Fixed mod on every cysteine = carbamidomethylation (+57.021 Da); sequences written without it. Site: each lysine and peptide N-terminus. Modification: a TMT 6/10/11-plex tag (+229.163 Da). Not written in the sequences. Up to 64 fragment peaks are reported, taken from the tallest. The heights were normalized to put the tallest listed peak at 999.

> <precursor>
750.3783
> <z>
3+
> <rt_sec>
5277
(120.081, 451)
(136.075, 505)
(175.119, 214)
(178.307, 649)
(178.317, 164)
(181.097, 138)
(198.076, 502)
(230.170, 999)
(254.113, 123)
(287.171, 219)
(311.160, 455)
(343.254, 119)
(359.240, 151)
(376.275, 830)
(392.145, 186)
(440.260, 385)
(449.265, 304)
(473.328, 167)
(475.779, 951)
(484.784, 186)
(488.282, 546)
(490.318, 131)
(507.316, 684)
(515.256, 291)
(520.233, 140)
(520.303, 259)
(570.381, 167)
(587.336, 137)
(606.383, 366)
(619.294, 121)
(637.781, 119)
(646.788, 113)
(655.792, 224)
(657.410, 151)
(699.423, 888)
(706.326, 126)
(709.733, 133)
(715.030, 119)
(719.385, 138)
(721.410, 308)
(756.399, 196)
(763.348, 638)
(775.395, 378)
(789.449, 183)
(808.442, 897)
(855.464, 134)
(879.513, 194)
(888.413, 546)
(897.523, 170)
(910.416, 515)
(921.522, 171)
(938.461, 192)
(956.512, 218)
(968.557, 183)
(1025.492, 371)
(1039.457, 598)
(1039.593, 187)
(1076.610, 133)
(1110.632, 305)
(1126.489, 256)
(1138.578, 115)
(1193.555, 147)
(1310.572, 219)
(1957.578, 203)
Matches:
- MEESGFESTTISDVMK 99%
Elemental formula: C90[13C]8H159N19[15N]2O34S2 | Monoisotopic mass: 2248.1009 Da | Mass error: +5.4 ppm | Matched intensity: 36% | Cleavages seen: 12 of 15 | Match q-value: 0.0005 | Measured neutral mass: 2248.113 Da | Residues whose order the peaks leave open: M1-E3
Labelled peaks:
120.081 imm F
230.170 whole tag
376.275 y1
507.316 y2
606.383 y3
619.294 b3
706.326 b4
721.410 y4
763.348 b5
808.442 y5
910.416 b6
921.522 y6
1039.457 b7
1126.489 b8
1310.572 b10-H2O

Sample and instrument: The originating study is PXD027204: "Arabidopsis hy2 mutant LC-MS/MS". organism=Arabidopsis thaliana. The sample: strain: Col-4; material: seedlings; genotype: wild type; medium: half-strength Murashige and Skoog, 1% sucrose, agar; fraction: 5. Digestion: trypsin. Instrument = Orbitrap Fusion Lumos; fragmentation = HCD.